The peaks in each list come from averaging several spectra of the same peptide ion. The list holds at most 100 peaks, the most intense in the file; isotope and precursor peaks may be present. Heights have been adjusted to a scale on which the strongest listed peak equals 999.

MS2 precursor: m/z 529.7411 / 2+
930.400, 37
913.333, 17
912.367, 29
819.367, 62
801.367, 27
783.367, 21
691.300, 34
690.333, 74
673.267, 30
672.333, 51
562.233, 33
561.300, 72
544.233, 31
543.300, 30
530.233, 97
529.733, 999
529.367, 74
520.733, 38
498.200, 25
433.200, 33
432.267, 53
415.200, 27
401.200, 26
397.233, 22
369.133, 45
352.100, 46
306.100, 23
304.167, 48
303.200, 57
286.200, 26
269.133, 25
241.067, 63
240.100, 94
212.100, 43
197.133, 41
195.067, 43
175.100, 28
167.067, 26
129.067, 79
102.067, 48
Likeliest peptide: Q[-17.0265]QEEEEKR, probability 99%
PTMs: cyclisation to pyroglutamate on Q1 | Calculated monoisotopic mass: 1057.4676 Da | Share of listed intensity explained: 27% | Bonds covered: 4 of 7 | Order taken from the database: Q1-Q2, E6-R8
What each peak is: 212.10 a2 | 240.10 b2 | 352.10 b3-NH3 | 369.13 b3 | 401.20 y6-H2O++ | 432.27 y3 | 498.20 b4 | 520.73 precursor-H2O++ | 543.30 y4-H2O | 561.30 y4 | 672.33 y5-H2O | 690.33 y5 | 801.37 y6-H2O | 819.37 y6 | 930.40 y7-NH3

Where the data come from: The origin of the sample is Rattus norvegicus. Acquired with CID fragmentation.